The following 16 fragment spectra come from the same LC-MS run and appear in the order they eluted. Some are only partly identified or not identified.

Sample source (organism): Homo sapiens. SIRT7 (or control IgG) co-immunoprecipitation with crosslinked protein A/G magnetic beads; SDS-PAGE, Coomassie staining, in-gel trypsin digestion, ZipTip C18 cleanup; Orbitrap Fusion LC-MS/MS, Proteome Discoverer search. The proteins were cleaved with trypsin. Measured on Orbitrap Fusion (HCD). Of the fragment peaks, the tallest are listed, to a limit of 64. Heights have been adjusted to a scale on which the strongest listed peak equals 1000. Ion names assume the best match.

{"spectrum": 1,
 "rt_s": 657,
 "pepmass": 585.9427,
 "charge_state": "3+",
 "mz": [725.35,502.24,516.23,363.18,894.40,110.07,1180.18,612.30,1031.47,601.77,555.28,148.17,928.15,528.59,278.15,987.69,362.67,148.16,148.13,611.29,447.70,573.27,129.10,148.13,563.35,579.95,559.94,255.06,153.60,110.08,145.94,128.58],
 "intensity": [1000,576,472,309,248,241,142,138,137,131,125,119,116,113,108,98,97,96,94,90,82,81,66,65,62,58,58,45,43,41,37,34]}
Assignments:
y5: 555.28
y5^2: 278.15
y6 +G: 612.30
y7 +P[+15.9949]: 725.35
y7^2: 363.18
y11^2: 573.27
y12^2 +G: 601.77
y16^3: 528.59
b7: 611.29
b8^2 +P[+15.9949]: 362.67
b10 +P[+15.9949]G: 894.40
b10^2: 447.70
b11 +H: 1031.47
b11^2: 516.23
Imm-H: 110.07
Sequence: GDRGPAGP[+15.9949]P[+15.9949]GHP[+15.9949]GP[+15.9949]P[+15.9949]GPR 0.20 / GDRGPAGP[+15.9949]P[+15.9949]GHP[+15.9949]GPP[+15.9949]GP[+15.9949]R 0.20
Positional isomers that this scan does not fully resolve.

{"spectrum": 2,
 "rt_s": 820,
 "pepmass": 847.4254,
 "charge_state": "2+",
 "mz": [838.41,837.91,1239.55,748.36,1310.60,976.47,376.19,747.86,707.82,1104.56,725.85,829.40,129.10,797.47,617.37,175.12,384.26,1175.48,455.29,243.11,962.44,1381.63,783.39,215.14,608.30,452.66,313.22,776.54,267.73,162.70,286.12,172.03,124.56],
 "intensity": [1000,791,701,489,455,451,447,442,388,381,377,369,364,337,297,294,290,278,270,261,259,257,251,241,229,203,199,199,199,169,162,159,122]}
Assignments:
y1 +R: 175.12
y3 +NS: 376.19
y6 +EKN[+0.9840]: 748.36
y8 +DV: 962.44
y11 +GGY: 1239.55
y12 +A: 1310.60
y13 +A: 1381.63
y14^2 +L: 747.86
y15^2 +A: 783.39
b3 +KAL: 313.22
b4 +A: 384.26
b5 +A: 455.29
y7-H2O: 829.40
precursor-H2O^2: 838.41
Sequence: KALAAGGYDVEKN[+0.9840]NSR 0.98
Chemical formula: C71H116N22O26; Theoretical neutral mass: 1692.8431 Da; Bond coverage: 9 of 15; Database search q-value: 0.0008; Taxon: Homo sapiens

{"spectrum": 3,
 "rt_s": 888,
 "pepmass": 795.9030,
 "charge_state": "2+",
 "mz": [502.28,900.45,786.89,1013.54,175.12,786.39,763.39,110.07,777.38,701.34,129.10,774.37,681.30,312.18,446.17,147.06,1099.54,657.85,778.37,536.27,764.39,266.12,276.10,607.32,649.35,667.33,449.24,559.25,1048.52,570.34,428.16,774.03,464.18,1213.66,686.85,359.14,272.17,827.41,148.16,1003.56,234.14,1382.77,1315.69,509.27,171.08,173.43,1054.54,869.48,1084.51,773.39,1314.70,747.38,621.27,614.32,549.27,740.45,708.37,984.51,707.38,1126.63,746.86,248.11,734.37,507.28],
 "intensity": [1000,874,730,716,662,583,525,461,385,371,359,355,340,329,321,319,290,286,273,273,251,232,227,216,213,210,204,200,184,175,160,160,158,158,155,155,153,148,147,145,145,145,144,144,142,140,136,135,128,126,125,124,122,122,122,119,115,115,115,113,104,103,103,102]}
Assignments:
y1 +R: 175.12
y2 +H: 312.18
y3 +H: 449.24
y4 +S: 536.27
y5 +L: 649.35
y6 +N: 763.39
y7 +H: 900.45
y8 +L: 1013.54
y8^2: 507.28
y9 +I: 1126.63
y10 +S: 1213.66
y10^2: 607.32
y11 +T: 1314.70
y11^2: 657.85
y12^2 +T: 708.37
b2 +C[+71.0371]T: 276.10
b4 +TS: 464.18
b7 +ILH: 827.41
b9 +NL: 1054.54
b3-H2O: 359.14
b4-H2O: 446.17
b5-H2O: 559.25
a1: 147.06
a2: 248.11
precursor-H2O^2: 786.39
precursor-NH3^2: 786.89
Imm-H: 110.07
Sequence: C[+71.0371]TTSILHNLSHHR with an M+1 precursor 0.90
Taxon: Homo sapiens

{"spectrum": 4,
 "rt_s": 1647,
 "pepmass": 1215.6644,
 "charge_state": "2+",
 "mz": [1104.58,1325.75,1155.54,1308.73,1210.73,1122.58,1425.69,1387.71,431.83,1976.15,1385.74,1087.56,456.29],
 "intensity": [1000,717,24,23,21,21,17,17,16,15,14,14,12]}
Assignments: no assignments
Sequence: unidentified

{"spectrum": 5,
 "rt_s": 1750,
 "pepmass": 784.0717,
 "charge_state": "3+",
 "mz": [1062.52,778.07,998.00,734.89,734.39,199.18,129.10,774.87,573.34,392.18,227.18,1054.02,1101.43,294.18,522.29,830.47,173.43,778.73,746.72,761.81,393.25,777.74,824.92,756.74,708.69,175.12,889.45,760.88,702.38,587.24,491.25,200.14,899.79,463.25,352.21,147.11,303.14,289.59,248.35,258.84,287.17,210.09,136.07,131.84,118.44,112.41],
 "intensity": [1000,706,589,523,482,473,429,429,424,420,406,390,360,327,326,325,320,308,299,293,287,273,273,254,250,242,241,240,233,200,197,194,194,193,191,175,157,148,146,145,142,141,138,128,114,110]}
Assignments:
y1 +R: 175.12
y5: 573.34
y5^2: 287.17
y6 +E: 702.38
y7 +K: 830.47
y17^2: 998.00
y18^2 +E: 1062.52
y18^3: 708.69
b2 +LL: 227.18
b13^2: 760.88
b14^2 +K: 824.92
b15^2 +E: 889.45
y18-NH3^2: 1054.02
a2: 199.18
precursor-H2O^3: 778.07
Imm-Y: 136.07
Sequence: LLEGEDAHLTQYKKEPVTTR with a sodium ion in place of a proton (+21.982 Da) (unlocalised) 0.40

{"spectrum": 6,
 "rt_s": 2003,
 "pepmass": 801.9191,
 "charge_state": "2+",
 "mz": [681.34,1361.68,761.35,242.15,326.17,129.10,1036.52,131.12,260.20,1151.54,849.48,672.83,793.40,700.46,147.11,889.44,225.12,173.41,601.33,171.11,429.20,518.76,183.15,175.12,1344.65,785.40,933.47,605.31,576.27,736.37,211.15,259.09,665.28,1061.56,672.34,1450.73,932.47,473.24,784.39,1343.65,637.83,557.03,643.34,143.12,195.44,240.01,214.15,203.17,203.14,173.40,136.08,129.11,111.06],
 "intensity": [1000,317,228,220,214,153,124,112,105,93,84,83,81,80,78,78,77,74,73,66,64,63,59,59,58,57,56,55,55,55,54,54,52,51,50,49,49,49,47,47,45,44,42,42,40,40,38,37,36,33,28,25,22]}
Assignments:
y1 +R: 175.12
y7: 761.35
y8 +K: 889.44
y9 +F: 1036.52
y9^2: 518.76
y10 +D: 1151.54
y10^2: 576.27
y12 +PL: 1361.68
y12^2: 681.34
b2 +LQ: 242.15
y12-H2O: 1343.65
y12-NH3: 1344.65
y12-H2O^2: 672.34
y12-NH3^2: 672.83
y13-H2O^2: 736.37
b2-NH3: 225.12
a2: 214.15
precursor-NH3^2: 793.40
internal PL-CO: 183.15
internal PL: 211.15
internal PLD: 326.17
internal PLDF: 473.24
internal PLDFK: 601.33
Sequence: LQPLDFKGNAEQSR 0.90
Chemical formula: C69H111N21O23; Theoretical neutral mass: 1601.8162 Da; Bond coverage: 6 of 13

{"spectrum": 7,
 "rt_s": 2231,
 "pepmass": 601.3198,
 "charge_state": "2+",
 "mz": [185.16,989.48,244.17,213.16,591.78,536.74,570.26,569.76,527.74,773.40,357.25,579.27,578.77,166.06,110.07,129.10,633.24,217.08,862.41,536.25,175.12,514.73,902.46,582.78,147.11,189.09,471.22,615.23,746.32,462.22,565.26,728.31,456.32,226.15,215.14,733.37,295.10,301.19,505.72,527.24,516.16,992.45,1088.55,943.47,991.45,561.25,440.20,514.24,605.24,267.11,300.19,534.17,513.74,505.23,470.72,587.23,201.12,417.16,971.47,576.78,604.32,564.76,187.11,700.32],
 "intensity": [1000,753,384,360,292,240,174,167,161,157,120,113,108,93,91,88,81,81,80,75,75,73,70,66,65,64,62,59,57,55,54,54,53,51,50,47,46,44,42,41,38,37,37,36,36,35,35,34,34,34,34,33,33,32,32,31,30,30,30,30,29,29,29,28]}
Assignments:
y1 +K: 147.11
y2 +P: 244.17
y3 +L: 357.25
y4 +V: 456.32
y7 +S[+27.9949]SD: 773.40
y9 +SE: 989.48
y10 +V: 1088.55
b2 +LV: 213.16
b3 +S: 300.19
b7: 746.32
y1-H2O: 129.10
y2-H2O: 226.15
y9-H2O: 971.47
b7-H2O: 728.31
a2: 185.16
internal VS: 187.11
internal SE-CO: 189.09
internal SE: 217.08
internal S[+27.9949]SDV: 417.16
Sequence: LVSES[+27.9949]SDVLPK 0.45 / LVSESS[+27.9949]DVLPK 0.45
Positional isomers that this scan does not fully resolve.
Taxon: Homo sapiens

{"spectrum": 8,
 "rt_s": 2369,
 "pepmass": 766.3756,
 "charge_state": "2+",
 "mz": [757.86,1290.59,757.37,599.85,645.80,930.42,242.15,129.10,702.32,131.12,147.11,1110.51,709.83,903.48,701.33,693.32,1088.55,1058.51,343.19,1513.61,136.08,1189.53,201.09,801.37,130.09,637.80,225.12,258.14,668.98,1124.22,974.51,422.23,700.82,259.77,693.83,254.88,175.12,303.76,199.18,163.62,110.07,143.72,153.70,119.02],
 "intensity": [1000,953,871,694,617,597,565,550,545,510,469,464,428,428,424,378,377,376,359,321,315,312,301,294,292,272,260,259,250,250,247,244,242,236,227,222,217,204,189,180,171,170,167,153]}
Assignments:
y1 +K: 147.11
y3 +FQ: 422.23
y6 +E[+21.9819]LD: 801.37
y7 +E: 930.42
y8 +K: 1058.51
y9 +M: 1189.53
y10 +T: 1290.59
y10^2: 645.80
y11^2 +Q: 709.83
b2 +LQ: 242.15
b3 +T: 343.19
b9: 1110.51
b11^2 +FQ: 693.32
y1-H2O: 129.10
y1-NH3: 130.09
y2-NH3: 258.14
y11-H2O^2: 700.82
y11-NH3^2: 701.33
b2-NH3: 225.12
precursor-H2O^2: 757.37
precursor-NH3^2: 757.86
Sequence: LQTMKEELDFQK + a sodium ion in place of a proton (+21.982 Da) (site open) 0.90
Taxon: Homo sapiens

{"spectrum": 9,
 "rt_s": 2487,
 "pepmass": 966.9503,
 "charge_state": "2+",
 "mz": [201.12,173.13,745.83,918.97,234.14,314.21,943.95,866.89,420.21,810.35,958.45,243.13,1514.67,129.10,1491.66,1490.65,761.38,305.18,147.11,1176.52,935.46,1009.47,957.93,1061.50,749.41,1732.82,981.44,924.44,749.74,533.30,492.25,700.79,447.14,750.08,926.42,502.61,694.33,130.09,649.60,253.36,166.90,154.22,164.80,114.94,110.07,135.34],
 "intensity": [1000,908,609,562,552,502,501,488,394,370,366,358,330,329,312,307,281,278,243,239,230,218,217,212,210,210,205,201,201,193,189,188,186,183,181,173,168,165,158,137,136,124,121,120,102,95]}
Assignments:
y1 +K: 147.11
y2 +S: 234.14
y3 +A: 305.18
y4 +S[+27.9949]: 420.21
y5 +L: 533.30
y7 +NN: 761.38
y8 +Y: 924.44
y9 +H: 1061.50
y10 +D: 1176.52
y13 +GQE: 1490.65
y13^2: 745.83
y14^2 +E: 810.35
y15^2 +L: 866.89
b2 +SL: 201.12
b3 +L: 314.21
b9: 1009.47
y1-H2O: 129.10
y1-NH3: 130.09
a2: 173.13
precursor-H2O^2: 957.93
precursor-NH3^2: 958.45
internal LE: 243.13
Imm-H: 110.07
y13 13C: 1491.66
Sequence: SLLEGQEDHYNNLS[+27.9949]ASK 0.90
Chemical formula: C81H125N23O32; Theoretical neutral mass: 1931.8861 Da; Bond coverage: 12 of 16; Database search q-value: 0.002; Taxon: Homo sapiens

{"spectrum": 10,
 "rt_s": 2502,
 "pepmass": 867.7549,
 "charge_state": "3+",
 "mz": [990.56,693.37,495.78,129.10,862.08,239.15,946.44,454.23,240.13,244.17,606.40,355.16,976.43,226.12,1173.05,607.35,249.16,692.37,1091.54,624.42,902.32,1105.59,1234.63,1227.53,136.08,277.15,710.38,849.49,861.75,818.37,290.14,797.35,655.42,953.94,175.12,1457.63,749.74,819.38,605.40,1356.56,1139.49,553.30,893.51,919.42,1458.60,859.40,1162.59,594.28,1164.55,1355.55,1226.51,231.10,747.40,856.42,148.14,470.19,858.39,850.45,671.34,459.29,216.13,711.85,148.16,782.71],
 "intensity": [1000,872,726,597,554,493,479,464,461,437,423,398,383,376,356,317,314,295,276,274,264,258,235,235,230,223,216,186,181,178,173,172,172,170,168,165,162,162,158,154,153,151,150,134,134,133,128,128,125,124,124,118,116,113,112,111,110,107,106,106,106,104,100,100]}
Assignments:
y2 +PK: 244.17
y4 +SK: 459.29
y8: 893.51
y9 +P: 990.56
y9^2: 495.78
y10 +D: 1105.59
y10^2: 553.30
y11 +E: 1234.63
y13^2 +GM: 711.85
y17^2: 946.44
y21^2: 1173.05
b6: 710.38
y1-H2O: 129.10
b2-H2O: 239.15
b2-NH3: 240.13
b5-NH3: 594.28
b6-H2O: 692.37
b14-H2O^2: 797.35
precursor-H2O^3: 861.75
precursor-NH3^3: 862.08
internal SK: 216.13
internal PQ: 226.12
internal PQE: 355.16
internal PQEV: 454.23
internal PQEN[+0.9840]: 470.19
Sequence: QKPQEVPQEN[+0.9840]GMEDPSISFSKPK 0.85
Chemical formula: C112H177N29O40S; Theoretical neutral mass: 2600.2428 Da; Bond coverage: 9 of 22; Taxon: Homo sapiens

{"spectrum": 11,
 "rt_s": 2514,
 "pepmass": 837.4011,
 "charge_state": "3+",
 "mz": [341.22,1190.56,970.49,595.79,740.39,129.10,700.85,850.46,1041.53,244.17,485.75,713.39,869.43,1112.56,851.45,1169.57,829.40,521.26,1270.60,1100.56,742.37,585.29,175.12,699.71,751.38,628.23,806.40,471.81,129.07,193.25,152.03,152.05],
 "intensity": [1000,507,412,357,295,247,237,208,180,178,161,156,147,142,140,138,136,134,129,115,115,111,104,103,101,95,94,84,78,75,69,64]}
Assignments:
y2 +PK: 244.17
y3 +P: 341.22
y7: 740.39
y8 +E: 869.43
y13: 1270.60
b7: 713.39
b9 +QE: 970.49
b9^2: 485.75
b10 +A: 1041.53
b10^2: 521.26
b11 +A: 1112.56
b12 +G: 1169.57
b12^2: 585.29
y1-H2O: 129.10
internal AG: 129.07
Sequence: KAAAEELQEAAGAGDGATEN[+0.9840]GVQPPK 0.80 / KAAAEELQEAAGAGDGATENGVQ[+0.9840]PPK 0.05
Positional isomers that this scan does not fully resolve.
Taxon: Homo sapiens

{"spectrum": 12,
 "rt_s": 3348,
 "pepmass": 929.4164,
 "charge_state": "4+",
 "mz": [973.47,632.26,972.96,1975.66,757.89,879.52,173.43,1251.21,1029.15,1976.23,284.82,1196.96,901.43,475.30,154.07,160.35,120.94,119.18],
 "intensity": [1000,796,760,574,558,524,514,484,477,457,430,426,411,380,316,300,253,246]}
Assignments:
y8: 879.52
y19^2: 972.96
b7: 632.26
y19^2 13C: 973.47
Sequence: QGSGSSQPMEVQEGYGFGSGDDPYSSAEPHVSGVKR with an M+1 precursor 0.30 / QGSGSSQPMEVQ[+0.9840]EGYGFGSGDDPYSSAEPHVSGVKR 0.05

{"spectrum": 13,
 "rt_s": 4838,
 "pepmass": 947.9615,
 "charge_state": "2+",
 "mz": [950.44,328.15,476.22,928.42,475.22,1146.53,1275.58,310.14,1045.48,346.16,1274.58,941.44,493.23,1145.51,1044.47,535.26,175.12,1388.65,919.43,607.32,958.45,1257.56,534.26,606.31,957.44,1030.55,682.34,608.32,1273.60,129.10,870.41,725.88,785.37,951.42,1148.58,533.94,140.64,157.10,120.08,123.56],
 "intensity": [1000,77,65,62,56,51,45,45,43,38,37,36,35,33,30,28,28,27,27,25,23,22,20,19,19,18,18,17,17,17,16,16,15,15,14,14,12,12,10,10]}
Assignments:
y1 +R: 175.12
y5: 608.32
b8: 958.45
b9 +S: 1045.48
b12 +ELT: 1388.65
y12-NH3^2: 682.34
b8-NH3: 941.44
Imm-F: 120.08
Sequence: KEQEKEAN[+0.9840]SELTQGFR 0.45 / KEQ[+0.9840]EKEANSELTQGFR 0.30
Positional isomers that this scan does not fully resolve.

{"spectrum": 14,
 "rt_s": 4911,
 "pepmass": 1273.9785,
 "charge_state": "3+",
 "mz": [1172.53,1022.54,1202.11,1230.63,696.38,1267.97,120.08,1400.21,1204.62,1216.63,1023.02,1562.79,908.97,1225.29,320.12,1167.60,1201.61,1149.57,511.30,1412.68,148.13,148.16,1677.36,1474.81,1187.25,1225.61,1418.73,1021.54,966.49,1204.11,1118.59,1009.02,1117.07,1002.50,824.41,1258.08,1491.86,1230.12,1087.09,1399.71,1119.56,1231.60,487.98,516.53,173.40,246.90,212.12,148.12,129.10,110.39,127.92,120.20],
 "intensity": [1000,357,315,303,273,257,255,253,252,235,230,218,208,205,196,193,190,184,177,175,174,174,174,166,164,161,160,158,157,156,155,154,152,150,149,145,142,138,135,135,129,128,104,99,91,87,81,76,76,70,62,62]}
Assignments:
y4: 511.30
y6 +AN: 696.38
y9 +PID: 1021.54
y14: 1418.73
y21^2: 1002.50
y25^2: 1204.62
y33^2: 1677.36
y34^3 +F: 1167.60
y35^3 +F: 1216.63
b3 +GDF: 320.12
b12: 1412.68
b16^2: 908.97
b19^2 +GGI: 1022.54
b23^2: 1201.61
b24^2 +G: 1230.12
b28^2: 1400.21
b31^2 +PID: 1562.79
y1-H2O: 129.10
precursor-H2O^3: 1267.97
Imm-F: 120.08
b23^2 13C: 1202.11
b24^2 13C: 1230.63
Sequence: GDFFPPERPQQLPHGLGGIGMGLGPGGQ[+0.9840]PIDANHLNK 0.25 / GDFFPPERPQQLPHGLGGIGMGLGPGGQPIDANHLNK with an M+1 precursor 0.25 / GDFFPPERPQQLPHGLGGIGMGLGPGGQPIDAN[+0.9840]HLNK 0.15 / GDFFPPERPQ[+0.9840]QLPHGLGGIGMGLGPGGQPIDANHLNK 0.05

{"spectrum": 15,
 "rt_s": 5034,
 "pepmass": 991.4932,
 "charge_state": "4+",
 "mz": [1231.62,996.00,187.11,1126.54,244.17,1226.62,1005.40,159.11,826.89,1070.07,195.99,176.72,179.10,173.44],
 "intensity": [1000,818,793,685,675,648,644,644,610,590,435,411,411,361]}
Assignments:
y2 +PK: 244.17
y18^2: 996.00
y21^2 +SSS: 1126.54
y23^2 +PL: 1231.62
b2 +SV: 187.11
a2: 159.11
Sequence: SVVSDLEADDVKGSVPLSSSPPATHFPDETEITN[+0.9840]PVPK 0.45

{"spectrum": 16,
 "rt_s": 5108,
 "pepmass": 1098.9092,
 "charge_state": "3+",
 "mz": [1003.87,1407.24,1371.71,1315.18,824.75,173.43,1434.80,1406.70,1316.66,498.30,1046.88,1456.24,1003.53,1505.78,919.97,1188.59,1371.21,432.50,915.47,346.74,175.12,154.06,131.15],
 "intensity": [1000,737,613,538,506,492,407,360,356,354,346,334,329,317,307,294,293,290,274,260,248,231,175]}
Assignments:
y1 +R: 175.12
y10: 1188.59
y11 +Q: 1316.66
y22^2: 1315.18
y23^2 +L: 1371.71
y24^2 +A: 1407.24
y26^3 +PV: 1003.87
y27^3 +E: 1046.88
Sequence: VGEPVALSEEERLKLAQQ[+0.9840]QAALLMQQEER 0.25 / VGEPVALSEEERLKLAQ[+0.9840]QQAALLMQQEER 0.20
Positional isomers that this scan does not fully resolve.